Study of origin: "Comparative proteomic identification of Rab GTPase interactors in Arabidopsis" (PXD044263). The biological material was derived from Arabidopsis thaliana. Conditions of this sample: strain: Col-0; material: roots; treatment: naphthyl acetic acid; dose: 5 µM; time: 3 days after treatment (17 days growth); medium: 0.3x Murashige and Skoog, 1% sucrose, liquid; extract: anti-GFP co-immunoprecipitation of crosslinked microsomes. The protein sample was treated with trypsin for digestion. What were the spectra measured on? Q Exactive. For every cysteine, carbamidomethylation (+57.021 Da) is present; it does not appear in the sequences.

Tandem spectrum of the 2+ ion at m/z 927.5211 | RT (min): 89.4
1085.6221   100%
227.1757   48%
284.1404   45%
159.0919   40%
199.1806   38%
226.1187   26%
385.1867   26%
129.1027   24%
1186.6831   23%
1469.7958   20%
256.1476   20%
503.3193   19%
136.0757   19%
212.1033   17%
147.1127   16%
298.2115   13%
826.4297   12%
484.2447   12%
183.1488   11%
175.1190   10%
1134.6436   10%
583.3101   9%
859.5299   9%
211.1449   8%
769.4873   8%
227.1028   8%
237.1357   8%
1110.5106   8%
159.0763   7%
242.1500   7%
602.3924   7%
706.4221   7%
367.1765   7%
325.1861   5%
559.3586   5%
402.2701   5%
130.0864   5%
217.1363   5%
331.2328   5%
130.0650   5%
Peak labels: 147.1127 (y1 +K) | 331.2328 (y3 +AL) | 402.2701 (y4 +A) | 503.3193 (y5 +T) | 602.3924 (y6 +V) | 859.5299 (y9 +SGL) | 1085.6221 (y11 +PE) | 1186.6831 (y12 +T) | 1469.7958 (y14 +PW) | 227.1757 (b2 +LL) | 298.2115 (b3 +A) | 129.1027 (y1-18) | 130.0864 (y1-17) | 199.1806 (a2) | 159.0763 (AS internal) | 227.1028 (PE internal) | 284.1404 (PW internal) | 367.1765 (PWT-18 internal) | 385.1867 (PWT internal) | 583.3101 (PESGLV internal) | 159.0919 (Imm-W)
Matches:
* LLASPWTPESGLVTAALK (99%)
PTMs: none; Elemental formula: C86H140N20O25; Mass error: -1.2 ppm; Intensity explained: 70%; Bond coverage: 11 of 17; Observed mass: 1853.028 Da; Order not shown by the fragments: P5-W6, P8-E9, S10-L12, A16-L17